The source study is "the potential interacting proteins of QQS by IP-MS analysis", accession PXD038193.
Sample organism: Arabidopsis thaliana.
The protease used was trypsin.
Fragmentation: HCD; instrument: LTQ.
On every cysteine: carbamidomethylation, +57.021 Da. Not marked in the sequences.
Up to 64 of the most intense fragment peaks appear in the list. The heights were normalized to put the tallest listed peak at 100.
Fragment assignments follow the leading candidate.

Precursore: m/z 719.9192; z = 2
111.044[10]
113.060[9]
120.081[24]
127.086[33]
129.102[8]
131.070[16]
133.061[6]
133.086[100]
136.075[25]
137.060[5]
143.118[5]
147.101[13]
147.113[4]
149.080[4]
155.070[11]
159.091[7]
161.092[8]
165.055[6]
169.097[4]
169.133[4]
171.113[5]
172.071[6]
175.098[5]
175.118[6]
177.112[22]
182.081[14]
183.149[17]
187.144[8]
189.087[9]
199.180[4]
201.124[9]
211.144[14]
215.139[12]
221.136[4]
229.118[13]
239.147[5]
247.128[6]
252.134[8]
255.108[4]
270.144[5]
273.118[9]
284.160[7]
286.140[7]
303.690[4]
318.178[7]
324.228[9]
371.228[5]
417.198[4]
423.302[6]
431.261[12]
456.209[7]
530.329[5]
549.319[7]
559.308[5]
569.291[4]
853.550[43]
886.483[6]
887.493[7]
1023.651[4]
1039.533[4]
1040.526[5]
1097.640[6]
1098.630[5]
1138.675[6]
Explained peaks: 147.113 y1; 887.493 y7; 1097.640 y9; 549.319 y9++; 229.118 b2; 129.102 y1-H2O; 201.124 a2; 136.075 immonium Y
First choice: LDIPILVDHYLK
Reliability: 90%
Modifications: none
Formula: C69H111N15O18
Theoretical neutral mass: 1437.8232 Da
Bond coverage: 4 of 11
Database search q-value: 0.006